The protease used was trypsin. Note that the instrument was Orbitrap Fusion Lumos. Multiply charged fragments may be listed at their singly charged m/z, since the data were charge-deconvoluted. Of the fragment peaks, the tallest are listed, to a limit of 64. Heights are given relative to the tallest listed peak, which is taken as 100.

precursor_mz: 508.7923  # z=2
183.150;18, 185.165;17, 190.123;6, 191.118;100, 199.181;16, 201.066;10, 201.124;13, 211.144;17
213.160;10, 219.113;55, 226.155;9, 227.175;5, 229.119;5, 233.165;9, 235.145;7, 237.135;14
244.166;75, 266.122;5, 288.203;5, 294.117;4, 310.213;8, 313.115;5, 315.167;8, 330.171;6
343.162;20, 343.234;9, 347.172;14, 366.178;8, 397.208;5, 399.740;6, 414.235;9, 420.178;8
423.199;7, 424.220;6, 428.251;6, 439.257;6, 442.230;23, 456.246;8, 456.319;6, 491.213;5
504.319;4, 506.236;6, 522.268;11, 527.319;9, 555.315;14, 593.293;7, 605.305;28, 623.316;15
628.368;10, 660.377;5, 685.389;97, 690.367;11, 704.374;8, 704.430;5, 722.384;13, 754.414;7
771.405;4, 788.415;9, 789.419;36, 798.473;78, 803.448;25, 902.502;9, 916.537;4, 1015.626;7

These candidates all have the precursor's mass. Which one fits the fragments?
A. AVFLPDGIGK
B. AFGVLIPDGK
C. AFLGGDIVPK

C, namely AFLGGDIVPK. b and y ions matched in the spectrum: 0 for A, 3 for B and 8 for C.

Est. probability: 99%
Fragment annotation:
185.17 internal IV-CO
191.12 a2
201.12 internal DI-CO
213.16 internal IV
219.11 b2
226.16 y2-H2O
229.12 internal DI
244.17 y2
310.21 internal IVP
343.16 internal LGGD
343.23 y3
399.74 y8(2+)
456.32 y4
628.37 y6
685.39 y7
798.47 y8